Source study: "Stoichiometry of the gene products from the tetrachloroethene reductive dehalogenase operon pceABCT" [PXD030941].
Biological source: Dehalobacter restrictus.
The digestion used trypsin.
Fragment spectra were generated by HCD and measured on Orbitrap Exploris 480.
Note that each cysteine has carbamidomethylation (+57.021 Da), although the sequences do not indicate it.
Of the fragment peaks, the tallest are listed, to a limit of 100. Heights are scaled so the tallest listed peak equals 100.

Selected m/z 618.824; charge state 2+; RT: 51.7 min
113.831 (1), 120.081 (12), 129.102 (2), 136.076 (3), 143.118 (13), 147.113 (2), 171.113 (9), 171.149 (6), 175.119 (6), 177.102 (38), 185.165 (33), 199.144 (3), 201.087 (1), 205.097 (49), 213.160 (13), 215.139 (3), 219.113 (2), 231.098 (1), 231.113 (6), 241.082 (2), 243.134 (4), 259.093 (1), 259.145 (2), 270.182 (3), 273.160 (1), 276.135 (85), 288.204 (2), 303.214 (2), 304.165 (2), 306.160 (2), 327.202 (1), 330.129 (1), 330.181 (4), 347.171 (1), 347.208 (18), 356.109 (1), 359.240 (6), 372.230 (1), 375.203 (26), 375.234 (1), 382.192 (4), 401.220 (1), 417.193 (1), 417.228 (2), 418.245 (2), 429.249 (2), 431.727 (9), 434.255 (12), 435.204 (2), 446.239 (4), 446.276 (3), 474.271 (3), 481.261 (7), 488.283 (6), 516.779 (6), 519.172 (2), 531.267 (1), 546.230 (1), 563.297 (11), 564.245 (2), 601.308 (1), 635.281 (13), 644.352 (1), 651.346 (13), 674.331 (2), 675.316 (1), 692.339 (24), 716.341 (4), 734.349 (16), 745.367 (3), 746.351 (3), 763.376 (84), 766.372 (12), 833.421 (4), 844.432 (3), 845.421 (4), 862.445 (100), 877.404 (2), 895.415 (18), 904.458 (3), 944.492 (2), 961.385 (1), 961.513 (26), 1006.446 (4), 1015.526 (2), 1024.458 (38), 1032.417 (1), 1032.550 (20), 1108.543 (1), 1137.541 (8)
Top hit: GFAVVAEEMRK (near certain)
PTMs: none
Elemental formula: C54H89N15O16S
Backbone bonds with an ion: 9 of 10
Protein: Chemotaxis protein (GQ588_03170, A0A857DFY5)
Protein's organism: Dehalobacter restrictus
Precursor neutral mass: 1235.633 Da
Explained peaks: {"120.081": "imm(F)", "129.102": "y1-H2O+", "143.118": "internal AV-CO", "147.113": "y1+", "171.113": "internal AV", "171.149": "internal VV-CO", "177.102": "a2+", "199.144": "internal VV", "201.087": "internal AE", "205.097": "b2+", "219.113": "internal FA", "231.098": "internal EE-CO", "241.082": "internal EE-H2O", "259.093": "internal EE", "270.182": "internal AVV", "276.135": "b3+", "303.214": "y2+", "330.129": "internal AEE", "347.208": "a4+", "375.203": "b4+", "382.192": "y6++", "417.193": "internal EMR", "417.228": "y3-NH3+", "431.727": "y7++", "434.255": "y3+", "446.276": "a5+", "474.271": "b5+", "481.261": "y8++", "516.779": "y9++", "563.297": "y4+", "674.331": "y5-H2O+", "675.316": "y5-NH3+", "692.339": "y5+", "745.367": "y6-H2O+", "746.351": "y6-NH3+", "763.376": "y6+", "844.432": "y7-H2O+", "845.421": "y7-NH3+", "862.445": "y7+", "944.492": "y8-NH3+", "961.513": "y8+", "1015.526": "y9-NH3+", "1032.550": "y9+"}